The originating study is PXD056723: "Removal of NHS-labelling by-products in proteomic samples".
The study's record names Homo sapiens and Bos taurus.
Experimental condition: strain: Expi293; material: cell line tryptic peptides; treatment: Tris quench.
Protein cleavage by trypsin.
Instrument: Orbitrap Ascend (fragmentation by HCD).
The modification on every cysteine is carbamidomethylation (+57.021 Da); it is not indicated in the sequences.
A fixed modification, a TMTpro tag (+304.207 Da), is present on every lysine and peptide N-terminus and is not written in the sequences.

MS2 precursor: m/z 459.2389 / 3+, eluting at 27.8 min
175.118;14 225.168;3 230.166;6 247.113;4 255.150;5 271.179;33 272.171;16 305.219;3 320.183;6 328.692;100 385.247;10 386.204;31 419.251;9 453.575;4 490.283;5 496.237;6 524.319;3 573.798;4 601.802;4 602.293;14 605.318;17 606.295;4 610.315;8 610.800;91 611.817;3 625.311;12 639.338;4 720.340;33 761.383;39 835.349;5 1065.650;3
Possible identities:
#1 NADDDRIPR | high
PTMs: only the fixed ones
Molecular formula: C50[13C]7H95N17[15N]2O20
Precursor error: -16.5 ppm
Intensity explained: 57%
Cleavages seen: 8 of 8
From protein: Eukaryotic translation initiation factor 3 subunit A (EIF3A, Q14152)
Location: 1122-1130
Organism: Homo sapiens
Measured neutral mass: 1374.695 Da
Order not shown by the fragments: none
Fragment assignments: 175.118 -> y1 | 271.179 -> y4^2+ | 272.171 -> y2 | 320.183 -> y5-17^2+ | 328.692 -> y5^2+ | 385.247 -> y3 | 386.204 -> y6^2+ | 419.251 -> b1 | 490.283 -> b2 | 496.237 -> b6^2+ | 524.319 -> y4-17 | 605.318 -> b3 | 720.340 -> b4